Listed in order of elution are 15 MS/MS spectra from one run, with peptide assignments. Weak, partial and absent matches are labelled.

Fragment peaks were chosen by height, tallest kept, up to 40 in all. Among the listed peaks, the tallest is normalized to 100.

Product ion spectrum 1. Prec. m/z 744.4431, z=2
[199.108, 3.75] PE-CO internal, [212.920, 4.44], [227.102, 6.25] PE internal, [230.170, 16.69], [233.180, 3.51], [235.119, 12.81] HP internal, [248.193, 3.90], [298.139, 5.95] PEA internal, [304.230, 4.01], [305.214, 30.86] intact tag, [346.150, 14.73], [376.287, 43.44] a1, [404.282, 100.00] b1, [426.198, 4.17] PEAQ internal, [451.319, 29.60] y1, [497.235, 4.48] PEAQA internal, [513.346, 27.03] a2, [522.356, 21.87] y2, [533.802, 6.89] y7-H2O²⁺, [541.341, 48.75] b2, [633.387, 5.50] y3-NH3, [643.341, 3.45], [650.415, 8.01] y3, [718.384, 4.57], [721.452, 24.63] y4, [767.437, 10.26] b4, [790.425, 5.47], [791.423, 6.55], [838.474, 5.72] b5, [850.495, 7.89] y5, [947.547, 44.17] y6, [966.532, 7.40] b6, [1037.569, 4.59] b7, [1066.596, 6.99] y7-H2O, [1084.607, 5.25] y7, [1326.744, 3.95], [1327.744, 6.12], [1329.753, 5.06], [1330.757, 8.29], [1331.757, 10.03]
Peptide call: [TMTpro]-VHPEAQAK[TMTpro]
Estimated confidence: confident, 99%

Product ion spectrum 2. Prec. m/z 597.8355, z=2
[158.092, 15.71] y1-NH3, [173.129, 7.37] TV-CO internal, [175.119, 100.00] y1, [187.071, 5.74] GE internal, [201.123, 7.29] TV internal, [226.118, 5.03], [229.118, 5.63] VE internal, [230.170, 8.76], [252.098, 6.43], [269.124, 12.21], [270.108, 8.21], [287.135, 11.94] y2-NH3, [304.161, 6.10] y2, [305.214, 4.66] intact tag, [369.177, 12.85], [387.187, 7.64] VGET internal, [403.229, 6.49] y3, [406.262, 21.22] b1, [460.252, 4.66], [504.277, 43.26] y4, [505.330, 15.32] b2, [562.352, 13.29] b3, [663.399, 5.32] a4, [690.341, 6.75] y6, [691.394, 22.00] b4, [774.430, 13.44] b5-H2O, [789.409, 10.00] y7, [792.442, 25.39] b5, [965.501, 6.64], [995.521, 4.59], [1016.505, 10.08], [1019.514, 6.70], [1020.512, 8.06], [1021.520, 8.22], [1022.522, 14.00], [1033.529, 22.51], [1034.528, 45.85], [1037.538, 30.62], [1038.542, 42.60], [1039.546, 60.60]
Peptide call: [TMTpro]-TVGETVER
Estimated confidence: confident, 99%

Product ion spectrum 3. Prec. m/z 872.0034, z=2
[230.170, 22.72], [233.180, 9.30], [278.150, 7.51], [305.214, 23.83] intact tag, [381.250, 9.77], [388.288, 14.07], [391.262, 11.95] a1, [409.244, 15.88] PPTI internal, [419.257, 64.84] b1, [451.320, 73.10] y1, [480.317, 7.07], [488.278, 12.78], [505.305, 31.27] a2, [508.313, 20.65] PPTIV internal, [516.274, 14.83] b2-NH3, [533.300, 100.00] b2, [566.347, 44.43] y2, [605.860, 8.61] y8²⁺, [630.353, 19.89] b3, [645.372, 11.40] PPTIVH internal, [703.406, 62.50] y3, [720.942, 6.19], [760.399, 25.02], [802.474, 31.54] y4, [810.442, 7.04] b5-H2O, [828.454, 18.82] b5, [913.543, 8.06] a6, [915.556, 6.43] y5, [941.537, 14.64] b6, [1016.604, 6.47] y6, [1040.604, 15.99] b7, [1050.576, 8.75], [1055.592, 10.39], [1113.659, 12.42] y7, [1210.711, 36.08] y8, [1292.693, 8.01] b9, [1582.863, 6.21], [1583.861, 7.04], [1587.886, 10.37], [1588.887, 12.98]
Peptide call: [TMTpro]-NNPPTIVHDK[TMTpro]
Estimated confidence: confident, 99%

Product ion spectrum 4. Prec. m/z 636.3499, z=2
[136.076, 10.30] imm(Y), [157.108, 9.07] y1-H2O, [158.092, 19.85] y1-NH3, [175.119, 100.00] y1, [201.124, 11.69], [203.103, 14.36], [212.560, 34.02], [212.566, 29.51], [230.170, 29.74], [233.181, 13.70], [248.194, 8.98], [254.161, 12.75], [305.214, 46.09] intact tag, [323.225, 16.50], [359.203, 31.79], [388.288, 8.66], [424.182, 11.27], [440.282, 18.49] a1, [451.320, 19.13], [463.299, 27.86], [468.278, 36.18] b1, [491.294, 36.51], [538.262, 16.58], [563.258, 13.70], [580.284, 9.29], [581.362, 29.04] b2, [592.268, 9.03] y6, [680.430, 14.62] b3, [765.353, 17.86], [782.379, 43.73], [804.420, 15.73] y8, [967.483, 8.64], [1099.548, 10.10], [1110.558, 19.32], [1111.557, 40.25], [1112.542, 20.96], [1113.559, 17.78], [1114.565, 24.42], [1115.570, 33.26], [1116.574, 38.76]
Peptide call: [TMTpro]-YIVSASGDR
Estimated confidence: confident, 98%

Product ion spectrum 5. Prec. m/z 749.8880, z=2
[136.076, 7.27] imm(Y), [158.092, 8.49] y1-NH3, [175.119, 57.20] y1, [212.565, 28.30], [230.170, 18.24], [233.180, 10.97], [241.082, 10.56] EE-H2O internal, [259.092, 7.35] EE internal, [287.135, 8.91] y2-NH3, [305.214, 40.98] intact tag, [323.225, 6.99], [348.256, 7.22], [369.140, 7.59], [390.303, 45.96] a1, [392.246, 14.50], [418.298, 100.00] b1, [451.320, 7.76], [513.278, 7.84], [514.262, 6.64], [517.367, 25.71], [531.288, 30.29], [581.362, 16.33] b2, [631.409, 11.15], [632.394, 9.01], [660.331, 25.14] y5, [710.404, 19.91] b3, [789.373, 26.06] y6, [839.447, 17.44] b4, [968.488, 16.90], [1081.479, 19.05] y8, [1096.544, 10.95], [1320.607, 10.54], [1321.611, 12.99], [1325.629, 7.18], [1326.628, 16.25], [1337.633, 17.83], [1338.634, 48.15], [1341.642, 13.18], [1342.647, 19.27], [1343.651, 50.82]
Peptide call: [TMTpro]-IYEEDQLER
Estimated confidence: confident, 98%

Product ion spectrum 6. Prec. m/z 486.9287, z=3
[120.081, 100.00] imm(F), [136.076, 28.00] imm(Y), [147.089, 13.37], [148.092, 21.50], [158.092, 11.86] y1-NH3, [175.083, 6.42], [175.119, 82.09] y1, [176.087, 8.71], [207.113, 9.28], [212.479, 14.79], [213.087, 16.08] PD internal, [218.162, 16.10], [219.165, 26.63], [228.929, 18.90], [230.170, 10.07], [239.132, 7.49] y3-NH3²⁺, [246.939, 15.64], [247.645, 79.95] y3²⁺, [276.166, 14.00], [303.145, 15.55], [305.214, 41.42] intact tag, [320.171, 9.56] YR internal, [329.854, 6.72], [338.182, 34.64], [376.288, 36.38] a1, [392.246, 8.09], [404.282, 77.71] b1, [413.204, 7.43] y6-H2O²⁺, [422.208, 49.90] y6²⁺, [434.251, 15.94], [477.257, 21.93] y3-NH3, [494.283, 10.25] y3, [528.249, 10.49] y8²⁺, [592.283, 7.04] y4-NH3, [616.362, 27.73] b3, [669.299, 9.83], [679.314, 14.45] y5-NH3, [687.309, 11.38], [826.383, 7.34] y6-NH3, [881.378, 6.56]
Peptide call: [TMTpro]-VPDFSDYRR
Estimated confidence: probable, 95%

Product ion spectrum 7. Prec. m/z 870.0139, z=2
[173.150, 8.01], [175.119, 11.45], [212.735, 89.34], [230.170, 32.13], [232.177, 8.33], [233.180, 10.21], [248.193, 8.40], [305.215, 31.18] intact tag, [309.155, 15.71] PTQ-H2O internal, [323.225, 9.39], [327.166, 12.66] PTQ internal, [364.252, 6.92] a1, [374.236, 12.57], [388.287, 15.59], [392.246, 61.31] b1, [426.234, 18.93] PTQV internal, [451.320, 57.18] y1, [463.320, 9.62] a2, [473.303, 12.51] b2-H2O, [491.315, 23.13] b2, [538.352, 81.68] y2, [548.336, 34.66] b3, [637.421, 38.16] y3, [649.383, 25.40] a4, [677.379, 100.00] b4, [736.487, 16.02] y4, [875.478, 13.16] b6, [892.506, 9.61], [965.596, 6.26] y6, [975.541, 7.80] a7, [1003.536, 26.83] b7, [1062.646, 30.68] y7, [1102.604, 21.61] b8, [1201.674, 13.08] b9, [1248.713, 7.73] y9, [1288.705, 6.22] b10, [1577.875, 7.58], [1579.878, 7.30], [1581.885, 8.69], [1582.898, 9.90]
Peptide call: [TMTpro]-SVGEPTQVVSK[TMTpro]
Estimated confidence: confident, 99%

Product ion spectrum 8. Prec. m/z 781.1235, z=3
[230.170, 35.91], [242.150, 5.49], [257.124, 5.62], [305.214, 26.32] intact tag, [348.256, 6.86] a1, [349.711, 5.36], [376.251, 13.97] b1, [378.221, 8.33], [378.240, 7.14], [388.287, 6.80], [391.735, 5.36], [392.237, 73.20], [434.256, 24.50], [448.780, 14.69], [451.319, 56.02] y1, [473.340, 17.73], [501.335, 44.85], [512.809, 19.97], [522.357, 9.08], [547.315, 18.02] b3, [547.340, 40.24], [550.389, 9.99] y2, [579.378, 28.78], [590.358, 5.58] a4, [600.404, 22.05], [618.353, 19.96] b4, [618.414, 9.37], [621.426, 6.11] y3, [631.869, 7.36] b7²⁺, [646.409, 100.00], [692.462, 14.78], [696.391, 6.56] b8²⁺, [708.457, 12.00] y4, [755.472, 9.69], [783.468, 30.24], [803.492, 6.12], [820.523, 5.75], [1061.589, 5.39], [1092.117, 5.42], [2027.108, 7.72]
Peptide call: [TMTpro]-AGNAPK[TMTpro]DEIESAVK[TMTpro]
Estimated confidence: confident, 99%

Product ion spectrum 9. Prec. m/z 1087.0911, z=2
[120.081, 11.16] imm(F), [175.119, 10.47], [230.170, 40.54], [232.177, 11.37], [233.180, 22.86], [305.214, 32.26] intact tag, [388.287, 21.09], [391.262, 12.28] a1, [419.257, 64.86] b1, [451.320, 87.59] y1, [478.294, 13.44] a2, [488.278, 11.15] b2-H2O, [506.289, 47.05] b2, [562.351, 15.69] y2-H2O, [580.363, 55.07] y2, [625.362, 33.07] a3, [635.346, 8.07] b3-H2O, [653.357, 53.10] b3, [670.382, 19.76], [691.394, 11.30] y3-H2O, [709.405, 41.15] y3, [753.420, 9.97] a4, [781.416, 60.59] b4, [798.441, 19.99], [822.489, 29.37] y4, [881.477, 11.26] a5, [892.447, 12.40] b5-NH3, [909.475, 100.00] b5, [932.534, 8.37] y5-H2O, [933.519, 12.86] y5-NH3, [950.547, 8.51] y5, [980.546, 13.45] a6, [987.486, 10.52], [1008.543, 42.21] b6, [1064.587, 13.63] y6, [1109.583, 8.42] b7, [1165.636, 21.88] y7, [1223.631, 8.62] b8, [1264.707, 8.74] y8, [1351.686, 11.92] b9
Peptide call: [TMTpro]-NSFQQVTNQLEEK[TMTpro]
Estimated confidence: confident, 99%

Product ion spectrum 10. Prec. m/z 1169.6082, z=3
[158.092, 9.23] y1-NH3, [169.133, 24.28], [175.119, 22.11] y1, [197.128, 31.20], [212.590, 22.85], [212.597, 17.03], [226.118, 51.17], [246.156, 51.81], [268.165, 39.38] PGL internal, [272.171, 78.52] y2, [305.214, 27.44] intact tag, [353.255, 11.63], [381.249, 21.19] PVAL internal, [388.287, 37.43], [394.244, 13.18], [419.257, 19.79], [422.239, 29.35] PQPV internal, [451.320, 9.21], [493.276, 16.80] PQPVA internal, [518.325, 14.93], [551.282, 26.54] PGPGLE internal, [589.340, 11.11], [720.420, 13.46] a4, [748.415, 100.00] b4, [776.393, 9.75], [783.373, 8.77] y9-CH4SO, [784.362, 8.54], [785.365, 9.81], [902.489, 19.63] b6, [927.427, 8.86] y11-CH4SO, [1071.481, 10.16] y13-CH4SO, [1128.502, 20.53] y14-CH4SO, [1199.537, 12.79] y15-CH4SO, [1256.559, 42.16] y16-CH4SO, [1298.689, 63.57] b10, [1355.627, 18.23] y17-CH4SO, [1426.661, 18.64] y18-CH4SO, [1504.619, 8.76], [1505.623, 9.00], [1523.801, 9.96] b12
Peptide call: [Acetyl]-ASDK[TMTpro]PGPGLEPQPVALLAVGAGGSGSGGGAM[Oxidation]GEPR
Estimated confidence: possible, 60%

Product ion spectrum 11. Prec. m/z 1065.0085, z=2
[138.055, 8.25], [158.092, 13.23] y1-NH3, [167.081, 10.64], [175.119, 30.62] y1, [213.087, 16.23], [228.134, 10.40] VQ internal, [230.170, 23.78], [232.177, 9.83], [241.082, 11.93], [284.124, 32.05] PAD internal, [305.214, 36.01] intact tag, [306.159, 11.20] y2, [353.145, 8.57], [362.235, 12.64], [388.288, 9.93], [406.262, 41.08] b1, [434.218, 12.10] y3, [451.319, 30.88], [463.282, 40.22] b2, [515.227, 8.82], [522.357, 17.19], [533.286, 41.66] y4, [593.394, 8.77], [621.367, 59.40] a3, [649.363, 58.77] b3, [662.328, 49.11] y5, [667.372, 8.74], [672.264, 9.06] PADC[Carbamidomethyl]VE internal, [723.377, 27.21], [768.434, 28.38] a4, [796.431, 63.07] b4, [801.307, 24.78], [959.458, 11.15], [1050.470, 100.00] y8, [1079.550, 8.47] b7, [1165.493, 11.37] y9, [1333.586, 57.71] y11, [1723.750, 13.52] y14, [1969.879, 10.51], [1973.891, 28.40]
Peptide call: [TMTpro]-TGWFPADC[Carbamidomethyl]VEEVQMR
Estimated confidence: confident, 99%

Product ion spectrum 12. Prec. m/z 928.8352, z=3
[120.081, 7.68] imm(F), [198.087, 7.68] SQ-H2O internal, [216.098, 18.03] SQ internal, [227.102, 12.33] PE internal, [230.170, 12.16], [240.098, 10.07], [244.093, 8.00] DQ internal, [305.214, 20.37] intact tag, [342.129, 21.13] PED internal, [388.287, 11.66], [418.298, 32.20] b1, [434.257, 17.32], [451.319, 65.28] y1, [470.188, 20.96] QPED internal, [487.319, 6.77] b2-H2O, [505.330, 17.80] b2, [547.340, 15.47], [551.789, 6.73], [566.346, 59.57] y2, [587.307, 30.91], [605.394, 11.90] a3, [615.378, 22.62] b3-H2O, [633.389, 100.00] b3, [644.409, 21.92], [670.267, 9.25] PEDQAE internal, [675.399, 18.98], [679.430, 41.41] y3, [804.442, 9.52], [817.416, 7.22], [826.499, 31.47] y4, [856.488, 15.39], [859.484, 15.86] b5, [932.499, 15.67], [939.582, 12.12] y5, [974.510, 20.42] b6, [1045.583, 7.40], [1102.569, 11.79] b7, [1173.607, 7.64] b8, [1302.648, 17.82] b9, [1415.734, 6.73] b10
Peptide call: [TMTpro]-LSQPEDQAEINTGSALFIDK[TMTpro]
Estimated confidence: confident, 99%

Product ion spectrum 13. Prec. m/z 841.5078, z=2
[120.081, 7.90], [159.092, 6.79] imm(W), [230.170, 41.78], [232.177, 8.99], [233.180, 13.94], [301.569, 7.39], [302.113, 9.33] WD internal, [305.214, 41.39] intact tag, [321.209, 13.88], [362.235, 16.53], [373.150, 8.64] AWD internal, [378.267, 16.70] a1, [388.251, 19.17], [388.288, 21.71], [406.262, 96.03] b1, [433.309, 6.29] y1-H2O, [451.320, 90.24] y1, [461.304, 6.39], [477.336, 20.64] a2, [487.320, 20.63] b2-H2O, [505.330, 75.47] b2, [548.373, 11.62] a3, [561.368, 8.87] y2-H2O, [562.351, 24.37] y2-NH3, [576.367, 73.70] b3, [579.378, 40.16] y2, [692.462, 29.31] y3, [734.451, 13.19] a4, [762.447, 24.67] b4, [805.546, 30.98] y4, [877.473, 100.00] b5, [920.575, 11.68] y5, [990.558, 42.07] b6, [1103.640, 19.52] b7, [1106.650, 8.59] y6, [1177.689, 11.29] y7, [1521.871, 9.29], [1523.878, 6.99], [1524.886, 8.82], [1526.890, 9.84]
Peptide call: [TMTpro]-TVAWDLLQK[TMTpro]
Estimated confidence: confident, 99%

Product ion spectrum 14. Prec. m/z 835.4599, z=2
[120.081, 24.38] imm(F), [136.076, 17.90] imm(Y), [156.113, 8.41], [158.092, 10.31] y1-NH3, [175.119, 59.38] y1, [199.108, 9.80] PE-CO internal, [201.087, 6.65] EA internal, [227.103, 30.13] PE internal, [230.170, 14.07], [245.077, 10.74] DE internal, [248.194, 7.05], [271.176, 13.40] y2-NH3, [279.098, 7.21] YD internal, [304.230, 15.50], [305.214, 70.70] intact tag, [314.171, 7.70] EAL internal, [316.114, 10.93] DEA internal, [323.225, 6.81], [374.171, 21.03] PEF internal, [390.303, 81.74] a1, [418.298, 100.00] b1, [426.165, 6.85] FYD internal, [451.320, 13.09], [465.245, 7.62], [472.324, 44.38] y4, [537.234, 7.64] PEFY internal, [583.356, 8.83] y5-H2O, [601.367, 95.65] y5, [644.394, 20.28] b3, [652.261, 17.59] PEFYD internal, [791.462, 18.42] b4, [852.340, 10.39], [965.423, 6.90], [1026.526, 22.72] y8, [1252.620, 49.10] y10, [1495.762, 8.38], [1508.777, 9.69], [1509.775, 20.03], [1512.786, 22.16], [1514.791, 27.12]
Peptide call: [TMTpro]-LPEFYDEALLR
Estimated confidence: confident, 99%

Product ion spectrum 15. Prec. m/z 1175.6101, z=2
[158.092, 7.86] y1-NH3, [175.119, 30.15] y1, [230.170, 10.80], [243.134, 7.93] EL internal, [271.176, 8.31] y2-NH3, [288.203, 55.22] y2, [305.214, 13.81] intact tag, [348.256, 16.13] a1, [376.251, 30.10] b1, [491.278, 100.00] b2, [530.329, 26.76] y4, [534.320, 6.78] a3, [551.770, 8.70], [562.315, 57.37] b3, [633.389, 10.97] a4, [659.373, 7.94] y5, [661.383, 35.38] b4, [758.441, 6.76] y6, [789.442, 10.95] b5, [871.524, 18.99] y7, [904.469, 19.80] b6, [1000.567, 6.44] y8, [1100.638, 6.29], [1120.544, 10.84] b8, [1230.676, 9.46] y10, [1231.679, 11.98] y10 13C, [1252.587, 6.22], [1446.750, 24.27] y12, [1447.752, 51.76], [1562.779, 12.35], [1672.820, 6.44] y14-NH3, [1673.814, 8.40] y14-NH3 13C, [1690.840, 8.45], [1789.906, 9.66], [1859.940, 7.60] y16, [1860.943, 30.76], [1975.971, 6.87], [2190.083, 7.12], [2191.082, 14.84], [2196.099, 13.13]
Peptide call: [TMTpro]-ADAVQDSEMVELVELEIR
Estimated confidence: confident, 99%

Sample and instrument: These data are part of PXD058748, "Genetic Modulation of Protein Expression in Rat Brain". Origin (species): Rattus norvegicus. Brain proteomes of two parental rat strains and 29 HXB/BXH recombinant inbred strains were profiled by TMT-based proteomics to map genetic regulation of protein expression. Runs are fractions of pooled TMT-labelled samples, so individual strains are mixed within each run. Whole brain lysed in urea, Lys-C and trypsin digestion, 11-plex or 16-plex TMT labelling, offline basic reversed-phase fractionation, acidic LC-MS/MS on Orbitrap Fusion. Conditions of this sample: material: whole brain. Digest: trypsin. Note that the data were acquired on Orbitrap Fusion with HCD fragmentation.